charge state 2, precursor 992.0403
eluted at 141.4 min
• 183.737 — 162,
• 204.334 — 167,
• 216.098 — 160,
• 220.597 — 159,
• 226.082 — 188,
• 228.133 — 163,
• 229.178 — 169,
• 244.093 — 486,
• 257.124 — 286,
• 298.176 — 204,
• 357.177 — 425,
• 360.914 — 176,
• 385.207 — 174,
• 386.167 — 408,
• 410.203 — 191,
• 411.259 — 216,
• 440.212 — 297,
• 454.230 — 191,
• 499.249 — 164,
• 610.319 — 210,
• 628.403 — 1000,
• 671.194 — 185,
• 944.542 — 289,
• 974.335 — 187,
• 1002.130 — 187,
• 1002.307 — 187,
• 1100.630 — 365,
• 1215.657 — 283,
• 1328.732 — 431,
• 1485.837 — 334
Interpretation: AANELGVLDGVTTNPSLIAK
How sure: 0.90
Other candidates: n/a
Modified residues: none | Intensity explained: 63% | Backbone bonds with an ion: 8 of 19 | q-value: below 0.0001 | Neutral mass: 1982.066 Da | Residues the ladder does not order: A1-N3, G6-V7, G10-V11, T12-N14, P15-K20
Marked peaks:
• 183.737 — 162 <n/a>,
• 204.334 — 167 <n/a>,
• 216.098 — 160 <internal TN>,
• 220.597 — 159 <n/a>,
• 226.082 — 188 <internal NE-18>,
• 228.133 — 163 <n/a>,
• 229.178 — 169 <n/a>,
• 244.093 — 486 <internal NE>,
• 257.124 — 286 <b3>,
• 298.176 — 204 <internal PSL>,
• 357.177 — 425 <internal NEL>,
• 360.914 — 176 <n/a>,
• 385.207 — 174 <internal GVLD>,
• 386.167 — 408 <b4>,
• 410.203 — 191 <n/a>,
• 411.259 — 216 <internal PSLI>,
• 440.212 — 297 <n/a>,
• 454.230 — 191 <n/a>,
• 499.249 — 164 <b5>,
• 610.319 — 210 <n/a>,
• 628.403 — 1000 <y6>,
• 671.194 — 185 <n/a>,
• 944.542 — 289 <y9>,
• 974.335 — 187 <n/a>,
• 1002.130 — 187 <n/a>,
• 1002.307 — 187 <n/a>,
• 1100.630 — 365 <y11>,
• 1215.657 — 283 <y12>,
• 1328.732 — 431 <y13>,
• 1485.837 — 334 <n/a>

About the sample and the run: Origin (species): Chlorobaculum tepidum TLS. Digestion of the proteins employed trypsin. Fragmentation | HCD.